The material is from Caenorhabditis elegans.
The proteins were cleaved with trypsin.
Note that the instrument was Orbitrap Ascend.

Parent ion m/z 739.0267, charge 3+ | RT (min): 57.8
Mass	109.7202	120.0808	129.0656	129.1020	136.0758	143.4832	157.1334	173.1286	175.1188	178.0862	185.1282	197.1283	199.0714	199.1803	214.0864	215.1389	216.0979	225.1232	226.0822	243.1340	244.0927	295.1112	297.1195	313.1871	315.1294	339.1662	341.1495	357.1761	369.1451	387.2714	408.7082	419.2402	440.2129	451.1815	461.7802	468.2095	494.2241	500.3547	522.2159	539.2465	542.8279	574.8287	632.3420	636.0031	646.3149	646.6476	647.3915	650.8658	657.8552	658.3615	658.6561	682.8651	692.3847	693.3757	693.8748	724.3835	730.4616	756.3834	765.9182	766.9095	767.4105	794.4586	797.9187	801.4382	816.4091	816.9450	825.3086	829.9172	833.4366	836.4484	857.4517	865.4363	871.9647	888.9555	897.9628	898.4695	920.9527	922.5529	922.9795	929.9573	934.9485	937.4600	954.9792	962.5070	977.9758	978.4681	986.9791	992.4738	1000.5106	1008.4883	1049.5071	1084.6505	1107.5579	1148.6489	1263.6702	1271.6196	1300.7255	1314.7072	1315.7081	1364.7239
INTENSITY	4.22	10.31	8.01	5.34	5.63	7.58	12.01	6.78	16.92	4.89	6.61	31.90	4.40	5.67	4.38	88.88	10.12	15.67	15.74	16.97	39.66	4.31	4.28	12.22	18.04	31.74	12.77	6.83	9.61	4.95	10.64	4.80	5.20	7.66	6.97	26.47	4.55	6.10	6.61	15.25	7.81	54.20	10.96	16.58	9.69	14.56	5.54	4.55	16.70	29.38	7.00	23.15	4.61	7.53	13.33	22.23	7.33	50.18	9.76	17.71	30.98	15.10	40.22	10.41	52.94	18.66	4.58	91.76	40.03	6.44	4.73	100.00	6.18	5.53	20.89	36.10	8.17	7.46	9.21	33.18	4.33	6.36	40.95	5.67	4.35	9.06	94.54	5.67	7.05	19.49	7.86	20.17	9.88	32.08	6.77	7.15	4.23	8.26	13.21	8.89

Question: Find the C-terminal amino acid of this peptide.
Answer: Arginine, R.

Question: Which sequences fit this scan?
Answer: EINEAFM[Oxidation]TDPEKFM[Oxidation]LLVR
Conf.: 0.90

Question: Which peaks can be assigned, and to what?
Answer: 120.0808 (immonium F), 175.1188 (y(1)+), 215.1389 (a(2)+), 216.0979 (int NE-CO), 225.1232 (b(2)-H2O+), 226.0822 (int NE-H2O), 243.1340 (b(2)+), 244.0927 (int NE), 295.1112 (int FM[Oxidation]), 297.1195 (int NEA-H2O), 315.1294 (int NEA), 339.1662 (b(3)-H2O+), 357.1761 (b(3)+), 387.2714 (y(3)+), 461.7802 (y(7)++), 468.2095 (b(4)-H2O+), 500.3547 (y(4)+), 539.2465 (b(5)-H2O+), 542.8279 (y(9)-CH4SO++), 574.8287 (y(9)++), 632.3420 (y(10)++), 647.3915 (y(5)+), 650.8658 (y(11)-CH4SO++), 682.8651 (y(11)++), 724.3835 (y(12)-CH4SO++), 730.4616 (y(6)-CH4SO+), 756.3834 (y(12)++), 794.4586 (y(6)+), 797.9187 (y(13)-CH4SO++), 829.9172 (y(13)++), 833.4366 (y(14)-CH4SO++), 865.4363 (y(14)++), 897.9628 (y(15)-CH4SO++), 898.4695 (y(15)-CH4SO++ iso1), 920.9527 (y(15)-H2O++), 922.5529 (y(7)+), 929.9573 (y(15)++), 954.9792 (y(16)-CH4SO++), 977.9758 (y(16)-H2O++), 978.4681 (y(16)-NH3++), 986.9791 (y(16)++), 1084.6505 (y(9)-CH4SO+), 1148.6489 (y(9)+), 1263.6702 (y(10)+), 1300.7255 (y(11)-CH4SO+), 1364.7239 (y(11)+)

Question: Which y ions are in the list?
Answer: y1, y3, y4, y5, y6, y7, y9, y10, y11, y12, y13, y14, y15 and y16.

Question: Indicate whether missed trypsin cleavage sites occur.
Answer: 1, on the C-terminal side of K12.

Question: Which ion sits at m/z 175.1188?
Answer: For m/z 175.1188, the assignment is y(1)+: the last residue (R), charge 1+.